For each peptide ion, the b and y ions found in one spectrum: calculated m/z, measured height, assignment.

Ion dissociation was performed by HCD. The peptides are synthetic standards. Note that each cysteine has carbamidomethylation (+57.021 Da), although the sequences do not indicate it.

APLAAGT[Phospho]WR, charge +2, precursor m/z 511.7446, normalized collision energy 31
m/z=169.10, I=97 = b2;
m/z=175.12, I=21 = y1;
m/z=282.18, I=74 = b3;
m/z=353.22, I=42 = b4;
m/z=361.20, I=73 = y2;
m/z=424.26, I=9 = b5;
m/z=476.23, I=49 = y8++;
m/z=599.23, I=13 = y4;
m/z=670.27, I=48 = y5;
m/z=741.31, I=100 = y6;
m/z=854.39, I=60 = y7;
m/z=951.44, I=4 = y8

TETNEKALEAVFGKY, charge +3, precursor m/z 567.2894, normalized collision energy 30
m/z=182.08, I=41 = y1;
m/z=231.10, I=10 = b2;
m/z=257.64, I=9 = y4++;
m/z=307.17, I=12 = y5++;
m/z=310.18, I=26 = y2;
m/z=367.20, I=46 = y3;
m/z=508.75, I=7 = b9++;
m/z=514.27, I=100 = y4;
m/z=544.27, I=6 = b10++;
m/z=563.32, I=8 = y10++;
m/z=575.23, I=8 = b5;
m/z=613.33, I=39 = y5;
m/z=627.84, I=8 = y11++;
m/z=684.37, I=44 = y6;
m/z=703.33, I=5 = b6;
m/z=774.36, I=33 = b7;
m/z=813.41, I=37 = y7;
m/z=887.45, I=20 = b8;
m/z=926.50, I=11 = y8;
m/z=997.54, I=9 = y9;
m/z=1016.49, I=11 = b9;
m/z=1087.53, I=17 = b10;
m/z=1186.59, I=5 = b11

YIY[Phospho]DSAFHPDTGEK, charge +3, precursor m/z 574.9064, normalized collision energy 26
m/z=147.11, I=7 = y1;
m/z=277.15, I=13 = b2;
m/z=392.19, I=4 = y7++;
m/z=434.22, I=10 = y4;
m/z=539.21, I=10 = b8++;
m/z=544.75, I=9 = y10++;
m/z=602.27, I=6 = y11++;
m/z=646.30, I=30 = y6;
m/z=723.78, I=100 = y12++;
m/z=724.28, I=52 = b12++;
m/z=780.32, I=23 = y13++;
m/z=783.36, I=3 = y7;
m/z=788.80, I=2 = b13++;
m/z=930.43, I=3 = y8;
m/z=940.35, I=2 = b7;
m/z=1203.53, I=2 = y11

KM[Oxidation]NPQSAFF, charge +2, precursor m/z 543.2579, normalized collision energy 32
m/z=166.09, I=100 = y1;
m/z=276.14, I=5 = b2;
m/z=308.15, I=12 = b5++;
m/z=313.15, I=75 = y2;
m/z=351.67, I=18 = b6++;
m/z=384.19, I=10 = y3;
m/z=387.18, I=4 = b7++;
m/z=390.18, I=15 = b3;
m/z=487.23, I=1 = b4;
m/z=615.29, I=18 = b5;
m/z=696.34, I=6 = y6;
m/z=702.32, I=20 = b6;
m/z=773.36, I=100 = b7;
m/z=920.43, I=28 = b8

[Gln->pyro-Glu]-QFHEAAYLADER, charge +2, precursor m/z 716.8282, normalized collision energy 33
m/z=175.12, I=20 = y1;
m/z=304.16, I=100 = y2;
m/z=396.17, I=97 = b3;
m/z=419.19, I=8 = y3;
m/z=490.23, I=16 = y4;
m/z=525.21, I=82 = b4;
m/z=587.78, I=22 = y10++;
m/z=596.25, I=57 = b5;
m/z=603.31, I=23 = y5;
m/z=667.28, I=44 = b6;
m/z=766.37, I=42 = y6;
m/z=830.35, I=14 = b7;
m/z=837.41, I=55 = y7;
m/z=908.45, I=87 = y8;
m/z=943.43, I=4 = b8;
m/z=1014.47, I=2 = b9;
m/z=1037.49, I=58 = y9;
m/z=1129.49, I=5 = b10

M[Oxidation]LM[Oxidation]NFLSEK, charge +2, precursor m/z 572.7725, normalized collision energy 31
m/z=147.11, I=43 = y1;
m/z=261.13, I=40 = b2;
m/z=276.16, I=22 = y2;
m/z=363.19, I=89 = y3;
m/z=408.16, I=16 = b3;
m/z=442.71, I=8 = y7++;
m/z=476.27, I=38 = y4;
m/z=499.25, I=25 = y8++;
m/z=623.34, I=27 = y5;
m/z=669.27, I=17 = b5;
m/z=737.38, I=60 = y6;
m/z=782.36, I=3 = b6;
m/z=884.42, I=100 = y7;
m/z=997.50, I=19 = y8

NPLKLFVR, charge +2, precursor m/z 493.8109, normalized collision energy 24
m/z=175.12, I=14 = y1;
m/z=212.10, I=18 = b2;
m/z=274.19, I=7 = y2;
m/z=325.19, I=34 = b3;
m/z=331.72, I=2 = y5++;
m/z=388.26, I=20 = y6++;
m/z=421.26, I=31 = y3;
m/z=436.79, I=100 = y7++;
m/z=453.28, I=8 = b4;
m/z=534.34, I=72 = y4;
m/z=566.37, I=7 = b5;
m/z=662.43, I=58 = y5;
m/z=713.43, I=2 = b6;
m/z=775.52, I=18 = y6;
m/z=812.50, I=4 = b7;
m/z=872.57, I=2 = y7

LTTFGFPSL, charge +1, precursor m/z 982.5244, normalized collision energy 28
m/z=215.14, I=3 = b2;
m/z=219.13, I=5 = y2;
m/z=316.19, I=100 = y3;
m/z=463.26, I=23 = y4;
m/z=520.28, I=13 = y5;
m/z=667.34, I=23 = y6;
m/z=764.40, I=2 = b7;
m/z=768.39, I=3 = y7;
m/z=851.43, I=1 = b8